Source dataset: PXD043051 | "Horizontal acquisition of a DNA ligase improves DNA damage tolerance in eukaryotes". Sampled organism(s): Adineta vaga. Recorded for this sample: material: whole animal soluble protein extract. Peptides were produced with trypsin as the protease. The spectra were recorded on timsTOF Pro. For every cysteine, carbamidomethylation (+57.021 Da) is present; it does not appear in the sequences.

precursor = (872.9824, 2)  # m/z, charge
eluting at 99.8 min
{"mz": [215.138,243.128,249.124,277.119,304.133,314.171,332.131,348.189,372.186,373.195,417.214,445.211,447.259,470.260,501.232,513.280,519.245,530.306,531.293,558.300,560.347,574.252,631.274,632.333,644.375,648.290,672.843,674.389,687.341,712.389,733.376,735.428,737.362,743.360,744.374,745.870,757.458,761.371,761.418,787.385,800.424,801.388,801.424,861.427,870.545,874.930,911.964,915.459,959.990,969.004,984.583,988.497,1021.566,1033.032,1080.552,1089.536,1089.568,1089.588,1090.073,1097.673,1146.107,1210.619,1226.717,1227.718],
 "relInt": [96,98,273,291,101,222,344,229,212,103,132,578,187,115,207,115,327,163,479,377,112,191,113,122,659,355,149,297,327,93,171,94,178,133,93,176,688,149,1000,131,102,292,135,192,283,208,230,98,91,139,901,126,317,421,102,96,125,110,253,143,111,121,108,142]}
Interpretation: EFLEEINLILENLR (99%)
Modified residues: none; Backbone bonds with an ion: 8 of 13; Measured neutral mass: 1743.950 Da; Order taken from the database: E1-F2, L3-E4, E11-R14
Fragment matches: a2 249.124; b2 277.119; internal-EINL 470.260; b4-H2O 501.232; y4-H2O 513.280; b4 519.245; y4 531.293; y5 644.375; b5 648.290; a6 733.376; b6-H2O 743.360; y6 757.458; b6 761.371; y7 870.545; y8 984.583; b8 988.497; y9 1097.673; y10 1226.717; y10 isotope 1227.718